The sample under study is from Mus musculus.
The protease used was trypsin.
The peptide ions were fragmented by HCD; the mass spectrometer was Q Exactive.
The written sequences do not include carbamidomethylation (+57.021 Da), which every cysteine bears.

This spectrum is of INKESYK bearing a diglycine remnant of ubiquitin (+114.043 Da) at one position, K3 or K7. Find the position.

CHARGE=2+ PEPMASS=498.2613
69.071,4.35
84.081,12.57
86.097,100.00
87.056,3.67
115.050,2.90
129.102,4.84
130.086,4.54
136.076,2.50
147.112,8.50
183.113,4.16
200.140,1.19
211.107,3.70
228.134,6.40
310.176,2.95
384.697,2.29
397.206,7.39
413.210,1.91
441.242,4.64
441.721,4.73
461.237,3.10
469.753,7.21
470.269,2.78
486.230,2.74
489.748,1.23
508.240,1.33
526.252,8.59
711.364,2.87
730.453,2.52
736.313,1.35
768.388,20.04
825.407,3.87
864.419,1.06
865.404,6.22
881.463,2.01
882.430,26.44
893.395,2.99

The answer is K3, corresponding to INK[+114.0429]ESYK. y1 at 147.112, y3 at 397.206 and y4 at 526.252 will fit K3 but will not fit K7.

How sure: 99%
Peak labels: 84.081 imm. K-17, 86.097 imm. L/I, 87.056 imm. N, 129.102 y1-18, 130.086 y1-17, 136.076 imm. Y, 147.112 y1, 200.140 a2, 211.107 b2-17, 228.134 b2, 310.176 y2, 384.697 y5(2+), 397.206 y3, 441.721 y6(2+), 470.269 b3, 486.230 int NK[+114.0429]E, 489.748 precursor-17(2+), 508.240 y4-18, 526.252 y4, 768.388 y5, 864.419 y6-18, 865.404 y6-17, 882.430 y6